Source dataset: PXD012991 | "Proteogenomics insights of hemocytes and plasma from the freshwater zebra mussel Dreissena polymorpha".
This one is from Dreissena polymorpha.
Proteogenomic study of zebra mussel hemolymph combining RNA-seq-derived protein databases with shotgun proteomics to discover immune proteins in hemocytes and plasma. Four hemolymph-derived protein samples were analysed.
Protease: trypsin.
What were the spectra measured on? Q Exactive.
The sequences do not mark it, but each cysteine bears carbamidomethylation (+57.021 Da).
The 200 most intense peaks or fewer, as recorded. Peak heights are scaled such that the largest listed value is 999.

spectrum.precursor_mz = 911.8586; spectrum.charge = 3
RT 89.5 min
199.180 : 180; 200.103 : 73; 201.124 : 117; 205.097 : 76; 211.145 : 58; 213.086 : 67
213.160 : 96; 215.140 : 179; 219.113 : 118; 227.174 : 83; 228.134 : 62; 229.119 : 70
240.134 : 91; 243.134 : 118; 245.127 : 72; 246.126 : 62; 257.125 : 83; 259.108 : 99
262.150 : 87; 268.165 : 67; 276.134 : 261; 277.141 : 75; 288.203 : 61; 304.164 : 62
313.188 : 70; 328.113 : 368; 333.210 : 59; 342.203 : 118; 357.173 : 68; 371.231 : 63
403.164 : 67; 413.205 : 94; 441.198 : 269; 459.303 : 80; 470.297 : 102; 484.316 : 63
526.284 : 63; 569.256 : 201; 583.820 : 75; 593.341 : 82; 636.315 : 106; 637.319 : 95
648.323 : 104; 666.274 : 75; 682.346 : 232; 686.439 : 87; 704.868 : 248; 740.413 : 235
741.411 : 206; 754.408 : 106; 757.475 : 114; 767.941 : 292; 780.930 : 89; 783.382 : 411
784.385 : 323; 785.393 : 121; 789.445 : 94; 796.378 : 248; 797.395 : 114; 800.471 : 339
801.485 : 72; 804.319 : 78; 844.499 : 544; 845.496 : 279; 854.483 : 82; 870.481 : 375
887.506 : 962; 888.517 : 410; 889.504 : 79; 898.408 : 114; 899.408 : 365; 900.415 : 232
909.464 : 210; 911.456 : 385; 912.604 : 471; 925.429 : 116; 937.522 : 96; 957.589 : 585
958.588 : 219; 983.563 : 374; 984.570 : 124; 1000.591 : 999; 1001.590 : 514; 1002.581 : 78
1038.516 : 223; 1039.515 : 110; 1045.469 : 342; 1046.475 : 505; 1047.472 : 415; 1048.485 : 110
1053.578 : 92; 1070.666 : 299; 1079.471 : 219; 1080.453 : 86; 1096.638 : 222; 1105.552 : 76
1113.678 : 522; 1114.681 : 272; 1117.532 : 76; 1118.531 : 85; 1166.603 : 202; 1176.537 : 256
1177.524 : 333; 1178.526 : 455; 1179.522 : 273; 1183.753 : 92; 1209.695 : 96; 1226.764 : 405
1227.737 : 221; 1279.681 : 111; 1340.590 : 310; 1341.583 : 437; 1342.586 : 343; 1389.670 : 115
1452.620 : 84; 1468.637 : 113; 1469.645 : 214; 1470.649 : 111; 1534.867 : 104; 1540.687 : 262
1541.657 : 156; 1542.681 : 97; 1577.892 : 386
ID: IPDDIQNLEKLEVLILSNNLLK(+43.01)R
Chance of being right: 90%
Not ruled out: none
Modified residues: carbamylation on K22
Explained intensity: 36%
From protein: Protein Sur-8 homolog (DPMN_000923, A0A9D4RSK7)
Residues: 451-473
Species: Dreissena polymorpha
Measured neutral mass: 2732.554 Da
Residues whose order the peaks leave open: I1-P2, I5-Q6, N19-L20, L21-R23
Assigned peaks: [(211.15, "b2+"), (328.11, "PDD internal"), (342.20, "LEV internal"), (371.23, "LEK internal"), (413.21, "a4+"), (441.20, "b4+"), (459.30, "y3+"), (470.30, "KLEV internal"), (484.32, "LEKL internal"), (569.26, "PDDIQ internal"), (682.35, "b6+"), (686.44, "y5+"), (704.87, "b12++"), (754.41, "b13++"), (796.38, "b7+"), (800.47, "y6+"), (870.48, "y7-NH3+"), (887.51, "y7+"), (888.52, "y7+ M+1"), (909.46, "b8+"), (983.56, "y8-NH3+"), (984.57, "y8-NH3+ M+1"), (1000.59, "y8+"), (1001.59, "y8+ M+1"), (1038.52, "b9+"), (1039.52, "b9+ M+1"), (1096.64, "y9-NH3+"), (1113.68, "y9+"), (1114.68, "y9+ M+1"), (1166.60, "b10+"), (1226.76, "y10+"), (1279.68, "b11+")]